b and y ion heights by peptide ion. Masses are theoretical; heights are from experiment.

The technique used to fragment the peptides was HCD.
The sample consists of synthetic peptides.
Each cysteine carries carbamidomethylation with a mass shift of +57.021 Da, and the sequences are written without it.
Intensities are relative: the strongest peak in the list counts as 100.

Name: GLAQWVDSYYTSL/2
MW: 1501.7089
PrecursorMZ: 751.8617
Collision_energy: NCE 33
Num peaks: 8
132.102 40 y1
171.113 53 b2
219.134 100 y2
242.150 27 b3
320.182 15 y3
370.208 18 b4
556.288 19 b5
655.356 8 b6

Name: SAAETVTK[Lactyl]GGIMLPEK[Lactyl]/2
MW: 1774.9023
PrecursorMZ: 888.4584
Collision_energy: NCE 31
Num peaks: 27
159.076 17 b2
219.134 1 y1
230.114 17 b3
348.177 9 y2
359.156 18 b4
445.229 100 y3
459.232 1 b9^2
460.204 7 b5
558.313 17 y4
558.802 1 y9^2
559.272 11 b6
666.347 1 b13^2
689.354 7 y5
802.438 2 y6
809.424 1 y14^2
859.459 7 y7
860.436 6 b8
916.481 26 y8
974.479 1 b10
1087.563 2 b11
1116.597 8 y9
1217.645 19 y10
1316.713 9 y11
1331.688 1 b13
1417.761 4 y12
1546.803 1 y13
1617.840 1 y14

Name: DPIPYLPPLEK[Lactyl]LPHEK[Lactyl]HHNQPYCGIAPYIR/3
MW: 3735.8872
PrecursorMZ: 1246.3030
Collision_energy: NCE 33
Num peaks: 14
175.119 40 y1
213.087 100 b2
288.203 6 y2
326.171 57 b3
395.235 11 y7^2
423.224 24 b4
548.319 38 y4
586.287 46 b5
619.356 35 y5
699.371 40 b6
732.440 7 y6
789.462 15 y7
1366.174 10 y21^2
1725.353 17 b28^2

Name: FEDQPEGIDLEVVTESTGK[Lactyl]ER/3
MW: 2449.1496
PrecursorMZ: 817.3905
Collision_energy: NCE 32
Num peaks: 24
175.119 29 y1
277.118 27 b2
281.153 3 y4^2
304.162 11 y2
331.677 2 y5^2
392.145 15 b3
439.714 8 y7^2
490.238 4 y8^2
504.278 10 y3
520.204 31 b4
561.299 56 y4
617.257 4 b5
662.347 37 y5
746.299 15 b6
749.379 79 y6
878.421 65 y7
916.405 30 b8
979.469 100 y8
1031.432 19 b9
1078.537 57 y9
1144.516 14 b10
1177.606 22 y10
1273.558 34 b11
1372.627 6 b12

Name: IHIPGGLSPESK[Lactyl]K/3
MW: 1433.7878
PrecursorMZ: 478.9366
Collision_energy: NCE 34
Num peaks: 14
147.113 33 y1
251.150 100 b2
330.682 94 y5^2
347.229 19 y2
364.234 85 b3
374.198 23 y6^2
388.227 8 b8^2
434.261 47 y3
563.304 30 y4
575.330 49 b6
660.356 87 y5
661.359 30 y12^2
688.414 27 b7
747.388 12 y6

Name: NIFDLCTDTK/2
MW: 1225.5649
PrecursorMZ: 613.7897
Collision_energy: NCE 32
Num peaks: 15
147.113 10 y1
228.134 50 b2
248.160 20 y2
363.187 6 y3
375.203 8 b3
464.235 15 y4
500.226 4 y8^2
556.768 1 y9^2
603.314 1 b5
624.266 21 y5
737.350 22 y6
763.344 1 b6
852.377 34 y7
999.445 100 y8
1112.529 1 y9